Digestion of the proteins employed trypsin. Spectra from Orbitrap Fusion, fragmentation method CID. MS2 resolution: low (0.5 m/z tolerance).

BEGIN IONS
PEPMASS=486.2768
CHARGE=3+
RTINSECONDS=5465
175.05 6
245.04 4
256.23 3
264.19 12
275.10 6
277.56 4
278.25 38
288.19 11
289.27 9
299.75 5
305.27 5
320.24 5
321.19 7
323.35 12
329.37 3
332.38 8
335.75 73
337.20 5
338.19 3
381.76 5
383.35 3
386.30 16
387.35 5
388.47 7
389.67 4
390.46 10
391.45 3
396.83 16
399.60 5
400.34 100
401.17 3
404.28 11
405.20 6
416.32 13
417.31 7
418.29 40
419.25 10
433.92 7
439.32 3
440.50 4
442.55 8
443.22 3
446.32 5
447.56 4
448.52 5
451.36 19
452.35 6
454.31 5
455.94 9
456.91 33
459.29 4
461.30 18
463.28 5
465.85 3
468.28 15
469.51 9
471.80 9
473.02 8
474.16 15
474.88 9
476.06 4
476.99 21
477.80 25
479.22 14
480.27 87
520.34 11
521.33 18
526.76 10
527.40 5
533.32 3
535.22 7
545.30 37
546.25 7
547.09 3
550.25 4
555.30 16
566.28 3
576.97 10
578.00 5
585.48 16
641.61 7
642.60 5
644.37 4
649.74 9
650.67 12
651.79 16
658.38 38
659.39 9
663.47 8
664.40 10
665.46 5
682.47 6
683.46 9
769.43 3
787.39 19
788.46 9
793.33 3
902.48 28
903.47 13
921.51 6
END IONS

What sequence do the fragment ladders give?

The precursor, m/z 486.2768 with charge state 3+, has neutral mass 1455.809 Da.

For the y series, read from the C-terminus and start from water plus a proton (19.018):
y1 175.05: +156.03 = R
y2 288.19: +113.14 = L/I
y3 416.32: +128.13 = Q
y4 545.30: +128.98 = E
y5 658.38: +113.08 = L/I
y6 787.39: +129.01 = E
y7 902.48: +115.09 = D
MH+ exceeds the last y ion by 554.34, corresponding to perhaps H + L/I, or S + Y, after taking off the terminal +304.21 (order unknown)

b ladder, starting at 1.007 for a proton, read from the N-terminus:
b1 418.29: +417.28 = L/I with the terminal +304.21
b2 555.30: +137.01 = H

For the matched peptide, [TMTpro]-LHDELEQIR, the calculated mass is 1455.801 Da. The ladders do not distinguish L from I.

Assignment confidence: 99%
Marked peaks: {"175.05": "y1", "288.19": "y2", "416.32": "y3", "545.30": "y4", "658.38": "y5", "787.39": "y6", "902.48": "y7", "520.34": "y8^2+", "418.29": "b1", "555.30": "b2", "278.25": "b2^2+", "335.75": "b3^2+", "400.34": "b4^2+", "456.91": "b5^2+", "521.33": "b6^2+", "585.48": "b7^2+", "527.40": "a2", "480.27": "p-H2O^3+", "419.25": "b1 isotope", "546.25": "y4 isotope", "659.39": "y5 isotope", "788.46": "y6 isotope", "903.47": "y7 isotope"}